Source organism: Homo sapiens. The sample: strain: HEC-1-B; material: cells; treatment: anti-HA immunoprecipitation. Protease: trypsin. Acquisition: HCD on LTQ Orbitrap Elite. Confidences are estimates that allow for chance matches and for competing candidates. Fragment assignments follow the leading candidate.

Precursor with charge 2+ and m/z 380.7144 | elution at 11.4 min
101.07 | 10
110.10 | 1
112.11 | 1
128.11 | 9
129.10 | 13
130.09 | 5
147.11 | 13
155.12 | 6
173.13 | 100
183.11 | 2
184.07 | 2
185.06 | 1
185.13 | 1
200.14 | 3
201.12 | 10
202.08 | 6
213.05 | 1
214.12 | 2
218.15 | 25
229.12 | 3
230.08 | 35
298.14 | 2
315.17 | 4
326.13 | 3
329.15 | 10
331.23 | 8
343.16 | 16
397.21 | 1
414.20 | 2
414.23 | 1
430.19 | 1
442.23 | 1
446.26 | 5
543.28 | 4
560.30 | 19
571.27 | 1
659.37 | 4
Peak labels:
y(1)-H2O 129.10
y(1)-NH3 130.09
y(1) 147.11
a(2) 173.13
b(2)-H2O 183.11
int. IA 185.13
y(2)-H2O 200.14
b(2) 201.12
int. ND-CO 202.08
int. VN 214.12
y(2) 218.15
int. DI 229.12
int. ND 230.08
b(3)-NH3 298.14
b(3) 315.17
int. VND 329.15
y(3) 331.23
int. NDI 343.16
int. NDIA 414.20
b(4) 430.19
int. VNDI 442.23
y(4) 446.26
b(5) 543.28
y(5) 560.30
y(6) 659.37
Match: TVNDIAK (prob. 0.99)
PTMs: none
Elemental formula: C32H57N9O12
Calculated mass: 759.4127 Da
Intensity explained: 89%
Bond coverage: 6 of 6
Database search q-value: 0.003
Source protein: Immunoglobulin G-binding protein A (spa, P38507)
Protein positions: 422-428
Organism: Staphylococcus aureus
Neutral mass: 759.414 Da
Cleavage: one end was not made by the enzyme